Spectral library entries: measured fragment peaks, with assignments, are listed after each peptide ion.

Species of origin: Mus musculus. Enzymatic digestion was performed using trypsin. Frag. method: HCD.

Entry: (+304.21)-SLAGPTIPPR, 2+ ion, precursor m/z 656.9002
175.1189 11 y1
212.1393 6
230.1702 11
233.1795 7
238.1185 2
255.1446 6 y2-NH3
272.1718 3 y2
305.2132 5 whole tag
309.1922 6
352.1976 34 y3-NH3
369.2243 36 y3
392.2473 11 b1
404.2826 2
423.2858 3
424.2879 9
451.3199 7
452.2824 6
482.3095 4 y4
505.3314 8 b2
535.3207 3
548.3737 4 a3
576.3699 14 b3
614.3835 7
624.8743 55
624.9140 10
633.3906 13 b4
634.8862 9
647.8976 9 precursor-H2O++
680.4094 5 y6
715.4301 3
737.4288 15 y7
798.4708 5
803.4945 3 a6
808.4665 12 y8
813.4817 9 b6-H2O
831.4900 18 b6
862.4653 3
900.5464 3
916.5804 10 a7
921.5507 12 y9
926.5637 10 b7-H2O
944.5756 26 b7
1008.5860 9
1079.6211 5
1080.6157 6
1083.6290 9
1087.6073 7
1088.6064 16
1091.6119 5
1092.6185 8
1093.6200 10
1107.6273 3
1133.6368 7
1134.6301 7
1140.6554 4
1150.6569 100
1154.6650 18
1155.6674 38
1156.6693 43
1158.6736 60
1178.6437 7
1183.6543 2
1184.6605 3
1186.6697 4
Conf.: firm

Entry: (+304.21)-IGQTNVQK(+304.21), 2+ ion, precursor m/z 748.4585
148.1995 3
148.3097 3
148.4207 4
149.0893 3
179.1699 2
230.1703 16
232.1771 4
233.1799 9
305.2141 16 whole tag
388.2883 5
390.3037 17 a1
418.2992 47 b1
451.3209 33 y1
475.3213 9 b2
492.3478 2
561.3696 3 y2-H2O
562.3527 7 y2-NH3
575.3845 4 a3
579.3796 30 y2
603.3797 21 b3
676.4344 2 a4
678.4478 15 y3
704.4276 14 b4
721.4542 2
726.4466 7
739.4544 18 precursor-H2O++
739.9463 42 precursor-NH3++
790.4761 3 a5
792.4913 18 y4
800.4614 2 b5-H2O
818.4701 30 b5
889.5440 8 a6
893.5389 25 y5
917.5399 35 b6
918.4778 3
922.4940 2
934.5639 2
1004.5667 3 y6-NH3
1017.6108 2
1021.5960 7 y6
1045.5972 33 b7
1046.5868 4
1060.6101 3 y7-H2O
1061.5933 5 y7-NH3
1063.6077 5
1078.6189 65 y7
1191.7031 15
1262.7472 6
1263.7375 10
1266.7482 15
1315.7720 2
1316.7642 8
1317.7565 11
1320.7644 5
1321.7633 6
1323.7705 7
1333.7844 59
1334.7772 81
1335.7753 100
1338.7855 43
1339.7892 44
1340.7933 46
1341.7928 49
1364.7755 3
Conf.: firm